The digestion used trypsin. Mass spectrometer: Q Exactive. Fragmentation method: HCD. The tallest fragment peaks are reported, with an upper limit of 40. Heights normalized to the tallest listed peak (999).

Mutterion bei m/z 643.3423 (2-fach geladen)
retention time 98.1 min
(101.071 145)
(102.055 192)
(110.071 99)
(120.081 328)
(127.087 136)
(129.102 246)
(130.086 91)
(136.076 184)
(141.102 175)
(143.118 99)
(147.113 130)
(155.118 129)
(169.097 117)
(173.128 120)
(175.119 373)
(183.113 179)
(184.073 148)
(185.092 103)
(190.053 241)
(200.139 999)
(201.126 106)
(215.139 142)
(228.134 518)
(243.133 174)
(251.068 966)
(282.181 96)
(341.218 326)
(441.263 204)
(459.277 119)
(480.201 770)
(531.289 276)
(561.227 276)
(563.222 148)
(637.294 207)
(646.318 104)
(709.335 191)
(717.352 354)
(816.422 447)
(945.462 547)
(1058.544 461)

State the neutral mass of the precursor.
M = (m/z − 1.00728) × 2 = 1284.670 Da.

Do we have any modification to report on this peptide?
No, none.

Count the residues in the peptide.
Length: 11 residues.

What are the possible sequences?
NLLEVADNLER
Certainty: very strong, 99%

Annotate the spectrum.
175.119: y1
531.289: y4
646.318: y5
717.352: y6
816.422: y7
945.462: y8
1058.544: y9
228.134: b2
341.218: b3
200.139: a2
215.139: internal LE-CO
243.133: internal LE
102.055: imm E

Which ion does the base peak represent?
The peak at m/z 200.139 is assigned to a2, which represents the first 2 residues (NL), charge 1+, minus CO.